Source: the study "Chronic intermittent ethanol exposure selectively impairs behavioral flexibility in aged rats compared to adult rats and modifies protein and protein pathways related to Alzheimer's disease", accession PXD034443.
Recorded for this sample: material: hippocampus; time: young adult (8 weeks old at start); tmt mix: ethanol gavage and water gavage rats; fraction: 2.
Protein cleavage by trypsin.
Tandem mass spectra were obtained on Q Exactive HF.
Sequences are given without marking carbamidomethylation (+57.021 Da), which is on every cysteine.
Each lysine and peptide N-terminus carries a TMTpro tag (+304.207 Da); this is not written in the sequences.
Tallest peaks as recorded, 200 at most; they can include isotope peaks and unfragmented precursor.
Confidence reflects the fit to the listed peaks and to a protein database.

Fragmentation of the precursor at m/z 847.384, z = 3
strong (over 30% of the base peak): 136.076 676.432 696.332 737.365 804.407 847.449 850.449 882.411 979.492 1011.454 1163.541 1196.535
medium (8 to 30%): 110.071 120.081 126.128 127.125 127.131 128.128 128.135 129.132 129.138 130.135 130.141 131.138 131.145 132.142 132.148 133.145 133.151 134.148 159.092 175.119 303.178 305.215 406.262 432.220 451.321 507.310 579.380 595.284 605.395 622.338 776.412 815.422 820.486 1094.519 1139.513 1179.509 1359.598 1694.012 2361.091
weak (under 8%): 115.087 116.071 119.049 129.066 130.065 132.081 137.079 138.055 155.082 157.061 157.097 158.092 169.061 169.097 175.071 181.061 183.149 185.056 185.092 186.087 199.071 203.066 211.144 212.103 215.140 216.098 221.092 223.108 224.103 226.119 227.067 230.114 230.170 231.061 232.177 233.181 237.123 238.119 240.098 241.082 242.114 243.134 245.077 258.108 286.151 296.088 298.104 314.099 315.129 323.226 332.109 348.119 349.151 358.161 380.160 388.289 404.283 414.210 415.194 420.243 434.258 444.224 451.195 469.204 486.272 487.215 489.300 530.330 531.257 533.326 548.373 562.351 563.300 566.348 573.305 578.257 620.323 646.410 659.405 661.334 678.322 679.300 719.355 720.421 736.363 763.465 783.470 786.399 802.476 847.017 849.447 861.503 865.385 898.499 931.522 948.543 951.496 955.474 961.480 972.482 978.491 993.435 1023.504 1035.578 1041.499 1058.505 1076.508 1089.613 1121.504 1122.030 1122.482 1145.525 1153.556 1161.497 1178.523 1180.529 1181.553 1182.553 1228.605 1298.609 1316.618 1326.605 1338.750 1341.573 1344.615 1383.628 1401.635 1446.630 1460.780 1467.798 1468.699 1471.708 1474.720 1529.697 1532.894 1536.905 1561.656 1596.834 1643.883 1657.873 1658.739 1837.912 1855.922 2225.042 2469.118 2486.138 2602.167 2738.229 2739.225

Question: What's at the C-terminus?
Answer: R (arginine).

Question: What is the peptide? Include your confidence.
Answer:
- TTN[Deamidated]DLEDSYGQEWTYEQR - high

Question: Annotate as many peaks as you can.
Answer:
  175.119 y1
  303.178 y2
  432.220 y3
  595.284 y4
  696.332 y5
  882.411 y6
  1011.454 y7
  1139.513 y8
  1196.535 y9
  1359.598 y10
  1446.630 y11
  1561.656 y12
  406.262 b1
  507.310 b2
  622.338 b3
  737.365 b4
  850.449 b5
  979.492 b6
  1094.519 b7
  1181.553 b8
  1344.615 b9
  1401.635 b10
  1529.697 b11
  1658.739 b12
  158.092 y1-NH3
  286.151 y2-NH3
  414.210 y3-H2O
  415.194 y3-NH3
  578.257 y4-NH3
  678.322 y5-H2O
  679.300 y5-NH3
  865.385 y6-NH3
  993.435 y7-H2O
  1121.504 y8-H2O
  1122.482 y8-NH3
  1178.523 y9-H2O
  1179.509 y9-NH3
  489.300 b2-H2O
  719.355 b4-H2O
  961.480 b6-H2O
  1076.508 b7-H2O
  1163.541 b8-H2O
  1326.605 b9-H2O
  1383.628 b10-H2O
  951.496 a6
  1153.556 a8
  1316.618 a9
  175.071 DS-CO internal
  185.056 DS-H2O internal
  186.087 GQ internal
  203.066 DS internal
  215.140 LE-CO internal
  221.092 YG internal
  227.067 ED-H2O internal
  230.114 QE-CO internal
  231.061 N[Deamidated]D internal
  240.098 QE-H2O internal
  243.134 LE internal
  245.077 ED internal
  258.108 QE internal
  314.099 TN[Deamidated]D-H2O internal
  315.129 GQE internal
  332.109 TN[Deamidated]D internal
  349.151 YGQ internal
  358.161 DLE internal
  451.195 WTY internal
  136.076 Imm-Y
  159.092 Imm-W
  305.215 cleaved tag
  126.128 tag reporter
  127.125 tag reporter
  127.131 tag reporter
  128.128 tag reporter
  128.135 tag reporter
  129.132 tag reporter
  129.138 tag reporter
  130.135 tag reporter
  130.141 tag reporter
  131.138 tag reporter
  131.145 tag reporter
  132.142 tag reporter
  132.148 tag reporter
  133.145 tag reporter
  133.151 tag reporter
  134.148 tag reporter
  137.079 Imm-Y M+1
  1182.553 b8 M+1

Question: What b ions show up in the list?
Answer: b1, b2, b3, b4, b5, b6, b7, b8, b9, b10, b11 and b12.

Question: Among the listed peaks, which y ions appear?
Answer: y1, y2, y3, y4, y5, y6, y7, y8, y9, y10, y11 and y12.